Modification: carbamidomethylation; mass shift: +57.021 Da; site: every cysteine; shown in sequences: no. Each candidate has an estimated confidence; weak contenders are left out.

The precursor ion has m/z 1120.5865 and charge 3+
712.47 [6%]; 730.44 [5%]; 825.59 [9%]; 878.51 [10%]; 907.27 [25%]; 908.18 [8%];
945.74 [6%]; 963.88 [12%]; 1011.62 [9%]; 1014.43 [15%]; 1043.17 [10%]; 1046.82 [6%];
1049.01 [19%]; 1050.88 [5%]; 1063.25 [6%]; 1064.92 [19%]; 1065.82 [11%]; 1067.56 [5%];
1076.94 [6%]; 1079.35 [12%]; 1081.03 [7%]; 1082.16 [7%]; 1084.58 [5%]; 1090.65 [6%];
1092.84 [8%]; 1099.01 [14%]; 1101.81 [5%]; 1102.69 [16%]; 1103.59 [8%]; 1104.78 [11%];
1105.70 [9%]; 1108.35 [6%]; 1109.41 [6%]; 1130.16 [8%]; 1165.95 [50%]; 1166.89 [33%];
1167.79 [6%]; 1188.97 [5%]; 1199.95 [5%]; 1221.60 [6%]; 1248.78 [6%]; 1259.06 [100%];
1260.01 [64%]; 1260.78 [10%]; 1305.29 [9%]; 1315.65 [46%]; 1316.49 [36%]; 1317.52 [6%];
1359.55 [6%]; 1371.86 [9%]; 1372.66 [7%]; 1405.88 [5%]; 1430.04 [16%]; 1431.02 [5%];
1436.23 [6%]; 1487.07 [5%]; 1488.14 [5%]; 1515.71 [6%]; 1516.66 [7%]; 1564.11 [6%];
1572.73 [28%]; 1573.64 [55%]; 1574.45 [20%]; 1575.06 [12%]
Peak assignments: y8 (945.74), y14^2 (878.51), y15^2 (907.27), y16^2 (963.88), y17^2 (1014.43), y18^2 (1064.92), y19^2 (1130.16), y20^2 (1165.95), y21^2 (1259.06), y22^2 (1315.65), y23^2 (1371.86), y25^2 (1487.07), y27^2 (1572.73), y27^3 (1049.01), b7 (730.44), b9-H2O (1011.62)
Proposed sequence: TIN(+0.98)GDDLLWAMTTLGFEEYLEPLKLYLAK as its M+1 isotope
ID confidence: 0.55
Competing matches: TINGDDLLWAMTTLGFEEYLEPLKLYLAK as its M+2 isotope, 0.30
Deamidation and a 13C precursor both add about 1 Da.
Protein match: CCAAT-box binding factor HAP3-like protein (HAP3, A0A0I9QPW6) | Neutral mass: 3358.738 Da (M+1 peak)

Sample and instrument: The origin of the sample is Chlamydomonas reinhardtii. The study asks how light perception is linked to qE photoprotection in Chlamydomonas reinhardtii, focusing on a CONSTANS (CrCO)/NF-Y transcription factor complex. Venus-3xFLAG-tagged CrCO was immunoprecipitated from complemented mutant cells and co-precipitating proteins such as NF-YB were identified by LC-MS/MS. The sample: material: cells; extract: anti-FLAG co-immunoprecipitate of CrCO-Venus-3xFLAG, in-gel digest. Proteins were cut into peptides with trypsin. The instrument in this experiment was LTQ Orbitrap; ions were fragmented by CID. Fragments were measured at unit resolution, so match them within 0.5 m/z.